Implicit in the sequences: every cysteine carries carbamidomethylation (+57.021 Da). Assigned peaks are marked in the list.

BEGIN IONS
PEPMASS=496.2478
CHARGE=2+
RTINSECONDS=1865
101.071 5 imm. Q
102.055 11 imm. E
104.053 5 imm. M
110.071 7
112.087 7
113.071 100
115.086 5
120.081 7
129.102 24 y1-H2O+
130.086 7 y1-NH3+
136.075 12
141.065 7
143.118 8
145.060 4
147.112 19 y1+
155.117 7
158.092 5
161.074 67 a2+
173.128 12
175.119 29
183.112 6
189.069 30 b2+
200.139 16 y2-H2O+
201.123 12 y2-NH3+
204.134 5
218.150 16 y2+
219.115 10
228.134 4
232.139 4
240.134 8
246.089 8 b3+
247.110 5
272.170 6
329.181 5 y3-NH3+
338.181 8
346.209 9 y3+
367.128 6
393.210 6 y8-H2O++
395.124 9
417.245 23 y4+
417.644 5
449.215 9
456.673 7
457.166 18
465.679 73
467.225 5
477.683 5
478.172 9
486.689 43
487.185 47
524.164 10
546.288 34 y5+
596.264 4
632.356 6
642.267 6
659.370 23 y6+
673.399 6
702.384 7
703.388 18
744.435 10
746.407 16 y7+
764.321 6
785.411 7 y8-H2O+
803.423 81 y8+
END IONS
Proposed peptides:
1) GMGSLEAQAK (99%)
Modified residues: none
Species: Marchantia polymorpha

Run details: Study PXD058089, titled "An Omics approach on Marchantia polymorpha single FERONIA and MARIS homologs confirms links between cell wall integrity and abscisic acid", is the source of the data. Taxonomy: Marchantia polymorpha. Conditions of this sample: run type: fraction series; material: thallus with rhizoids; pooled conditions: Tak-1, Tak-2, Mpfer-1, Mpmri-1; extract: strong cation exchange fractionation; fraction: SCX fraction 6. Proteins were digested with trypsin. MS/MS on Q Exactive Plus, fragmentation by HCD.